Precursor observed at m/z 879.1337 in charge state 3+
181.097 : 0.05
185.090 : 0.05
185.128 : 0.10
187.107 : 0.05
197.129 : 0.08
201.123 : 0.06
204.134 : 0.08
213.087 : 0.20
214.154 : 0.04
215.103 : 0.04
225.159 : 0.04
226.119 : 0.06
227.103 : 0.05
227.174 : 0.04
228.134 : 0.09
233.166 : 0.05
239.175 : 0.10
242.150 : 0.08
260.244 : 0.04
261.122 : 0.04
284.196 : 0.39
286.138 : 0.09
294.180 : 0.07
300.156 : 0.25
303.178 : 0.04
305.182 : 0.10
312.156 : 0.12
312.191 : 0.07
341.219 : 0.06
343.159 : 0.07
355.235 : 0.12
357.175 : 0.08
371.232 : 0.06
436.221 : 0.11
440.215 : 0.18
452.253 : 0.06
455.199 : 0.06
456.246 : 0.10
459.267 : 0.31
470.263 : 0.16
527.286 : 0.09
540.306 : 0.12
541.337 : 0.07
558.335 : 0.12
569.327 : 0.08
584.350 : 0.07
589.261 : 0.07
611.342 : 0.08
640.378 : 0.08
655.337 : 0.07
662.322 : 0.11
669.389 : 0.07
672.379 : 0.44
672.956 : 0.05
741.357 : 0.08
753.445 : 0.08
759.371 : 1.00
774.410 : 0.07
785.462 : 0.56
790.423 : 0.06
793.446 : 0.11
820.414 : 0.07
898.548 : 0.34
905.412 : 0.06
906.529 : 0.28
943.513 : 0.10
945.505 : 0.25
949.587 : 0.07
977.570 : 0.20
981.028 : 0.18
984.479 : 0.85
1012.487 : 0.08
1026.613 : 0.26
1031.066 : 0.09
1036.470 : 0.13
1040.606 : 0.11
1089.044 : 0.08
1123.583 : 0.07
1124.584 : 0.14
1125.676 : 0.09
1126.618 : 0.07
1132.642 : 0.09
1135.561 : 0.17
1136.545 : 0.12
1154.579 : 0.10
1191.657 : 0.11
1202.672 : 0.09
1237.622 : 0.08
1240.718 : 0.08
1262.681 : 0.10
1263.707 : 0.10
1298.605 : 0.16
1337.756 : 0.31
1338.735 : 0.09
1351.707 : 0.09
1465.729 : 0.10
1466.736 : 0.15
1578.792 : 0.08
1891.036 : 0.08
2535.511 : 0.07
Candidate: AGIGMVSGFTDVYPDVQILNVGVQR 0.90
Modified residues: none
Elemental formula: C117H187N31O36S
Monoisotopic mass: 2634.3476 Da
Error: +12.0 ppm
Bonds covered: 14 of 24
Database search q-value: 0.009
Fragment matches:
| m/z | ion |
|---|---|
| 214.154 | a3 |
| 228.134 | int. GIG |
| 242.150 | b3 |
| 303.178 | y2 |
| 312.156 | int. PDV |
| 341.219 | int. VQI |
| 343.159 | int. DVQ |
| 355.235 | int. QIL |
| 440.215 | int. PDVQ |
| 456.246 | int. DVQI |
| 459.267 | y4 |
| 558.335 | y5 |
| 669.389 | y12^2 |
| 672.379 | y6 |
| 785.462 | y7 |
| 820.414 | b9 |
| 898.548 | y8 |
| 1026.613 | y9 |
| 1036.470 | b11 |
| 1125.676 | y10 |
| 1135.561 | b12 |
| 1240.718 | y11 |
| 1298.605 | b13 |
| 1337.756 | y12 |

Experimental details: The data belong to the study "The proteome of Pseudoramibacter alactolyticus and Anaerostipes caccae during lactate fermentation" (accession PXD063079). Species listed for the study: Anaerostipes caccae and Pseudoramibacter alactolyticus. Experimental condition: material: cells; time: mid-exponential phase. The protease here was trypsin. The spectra come from Q Exactive, and fragmentation was by HCD.